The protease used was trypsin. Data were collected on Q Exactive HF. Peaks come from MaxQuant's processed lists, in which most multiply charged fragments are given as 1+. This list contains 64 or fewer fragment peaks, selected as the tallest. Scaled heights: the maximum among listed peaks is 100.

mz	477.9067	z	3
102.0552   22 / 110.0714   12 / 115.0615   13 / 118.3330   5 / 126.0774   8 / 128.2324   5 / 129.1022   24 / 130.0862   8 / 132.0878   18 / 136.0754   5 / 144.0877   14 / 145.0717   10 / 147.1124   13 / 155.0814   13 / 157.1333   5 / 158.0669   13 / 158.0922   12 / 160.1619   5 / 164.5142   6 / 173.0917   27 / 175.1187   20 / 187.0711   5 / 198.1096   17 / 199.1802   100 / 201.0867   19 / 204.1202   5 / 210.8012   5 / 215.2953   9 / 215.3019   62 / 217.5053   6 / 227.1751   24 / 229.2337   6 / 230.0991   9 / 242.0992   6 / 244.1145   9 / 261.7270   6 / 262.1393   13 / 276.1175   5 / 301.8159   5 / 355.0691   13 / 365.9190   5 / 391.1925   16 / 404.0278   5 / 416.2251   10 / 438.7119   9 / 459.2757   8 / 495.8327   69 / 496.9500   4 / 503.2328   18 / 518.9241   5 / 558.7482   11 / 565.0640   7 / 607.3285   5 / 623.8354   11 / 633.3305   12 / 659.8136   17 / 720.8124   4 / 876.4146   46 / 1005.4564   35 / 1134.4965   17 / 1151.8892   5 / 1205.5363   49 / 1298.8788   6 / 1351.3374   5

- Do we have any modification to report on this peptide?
  None.

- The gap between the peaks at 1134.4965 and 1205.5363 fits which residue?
  Gap: 71.0398 | Match: alanine (A) | Residue mass: 71.0371

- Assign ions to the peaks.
  175.12 y1+, 391.19 y3+, 633.33 y5+, 876.41 y8+, 438.71 y8++, 1005.46 y9+, 503.23 y9++, 1134.50 y10+, 1205.54 y11+, 659.81 y12++, 227.18 b2+, 158.09 y1-NH3+, 558.75 y10-H2O++, 199.18 a2+, 173.09 int. AE-CO, 187.07 int. EG, 201.09 int. AE, 102.06 imm. E

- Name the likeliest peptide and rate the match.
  {"IIAEEGGENKSER": "almost certain, 99%"}